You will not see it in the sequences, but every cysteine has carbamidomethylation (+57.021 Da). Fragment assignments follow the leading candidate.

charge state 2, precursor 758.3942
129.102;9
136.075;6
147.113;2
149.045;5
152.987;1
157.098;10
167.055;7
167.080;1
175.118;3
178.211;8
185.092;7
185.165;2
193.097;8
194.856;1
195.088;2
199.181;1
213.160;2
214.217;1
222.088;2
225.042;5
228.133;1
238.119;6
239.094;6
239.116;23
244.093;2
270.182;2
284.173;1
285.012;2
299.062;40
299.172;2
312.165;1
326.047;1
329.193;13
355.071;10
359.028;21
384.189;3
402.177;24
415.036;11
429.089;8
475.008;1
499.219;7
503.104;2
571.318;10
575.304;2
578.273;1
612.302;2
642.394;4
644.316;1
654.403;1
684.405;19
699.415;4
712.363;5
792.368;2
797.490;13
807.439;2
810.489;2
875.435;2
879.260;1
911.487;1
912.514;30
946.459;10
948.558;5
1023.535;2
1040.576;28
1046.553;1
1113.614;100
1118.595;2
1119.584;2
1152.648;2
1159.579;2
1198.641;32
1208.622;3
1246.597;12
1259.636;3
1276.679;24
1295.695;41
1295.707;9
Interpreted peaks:
175.118  y1 +R
329.193  y3 +GP
571.318  y5 +LE
684.405  y6 +I
797.490  y7 +I
912.514  y8 +D
1040.576  y9 +Q
1198.641  y11 +SA
1295.695  y12 +P
312.165  y3-NH3
193.097  a2
384.189  internal-PSAQ
612.302  internal-PSAQDI
136.075  imm(Y)
Proposed peptide: GYPSAQDIILEGPR, 0.99
Calculated mass: 1514.7729 Da | Bonds covered: 9 of 13 | Protein match: Laminin subunit gamma-1 (LOC113499965, A0A7E5W6Z5) | Residues: 589-602 | Species: Trichoplusia ni | Order taken from the database: G1-Y2, S4-A5, L10-E11, G12-P13

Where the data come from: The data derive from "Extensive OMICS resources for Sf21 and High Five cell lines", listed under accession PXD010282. Organisms in this study: Spodoptera frugiperda and Trichoplusia ni. Enzyme: trypsin. Multiply charged fragments may be listed at their singly charged m/z, since the data were charge-deconvoluted.